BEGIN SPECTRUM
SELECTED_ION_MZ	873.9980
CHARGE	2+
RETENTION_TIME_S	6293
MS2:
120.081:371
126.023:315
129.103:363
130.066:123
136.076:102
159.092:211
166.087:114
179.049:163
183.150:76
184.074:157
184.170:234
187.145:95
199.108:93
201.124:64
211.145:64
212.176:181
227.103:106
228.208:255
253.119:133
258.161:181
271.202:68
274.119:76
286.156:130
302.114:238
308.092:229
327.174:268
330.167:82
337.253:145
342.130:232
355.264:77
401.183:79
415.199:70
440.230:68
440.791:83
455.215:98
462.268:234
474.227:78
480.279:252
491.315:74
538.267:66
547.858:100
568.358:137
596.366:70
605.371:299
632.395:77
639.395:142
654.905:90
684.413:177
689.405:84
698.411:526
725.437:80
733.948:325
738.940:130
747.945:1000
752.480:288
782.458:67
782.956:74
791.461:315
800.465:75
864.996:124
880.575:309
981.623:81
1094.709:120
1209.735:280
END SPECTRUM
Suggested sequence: [+42.0106]-AGRKLALKTIDWVSF
Estimated confidence: confident, 99%
Intensity explained: 55% | Bond coverage: 10 of 14 | Protein match: ATP synthase peripheral stalk subunit d, mitochondrial (Atp5pd, Q9DCX2) | Species: Mus musculus | Measured neutral mass: 1745.981 Da
Assigned peaks: 166.087: y1+ | 253.119: y2+ | 538.267: y4+ | 568.358: b5+ | 639.395: b6+ | 752.480: b7+ | 880.575: b8+ | 440.791: b8++ | 981.623: b9+ | 491.315: b9++ | 1094.709: b10+ | 547.858: b10++ | 1209.735: b11+ | 605.371: b11++ | 698.411: b12++ | 747.945: b13++ | 791.461: b14++ | 596.366: b11-H2O++ | 689.405: b12-H2O++ | 738.940: b13-H2O++ | 782.458: b14-H2O++ | 864.996: parent-H2O++ | 258.161: int(WV-CO) | 274.119: int(DW-CO) | 286.156: int(WV) | 302.114: int(DW) | 330.167: int(TID) | 401.183: int(DWV) | 415.199: int(IDW) | 120.081: immonium F | 159.092: immonium W | 782.956: b14-H2O++ 13C

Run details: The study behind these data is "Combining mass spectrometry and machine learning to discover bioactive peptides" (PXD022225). Taxonomy: Mus musculus. Digestion protocol: none (no protease). Precursor fragmentation: HCD.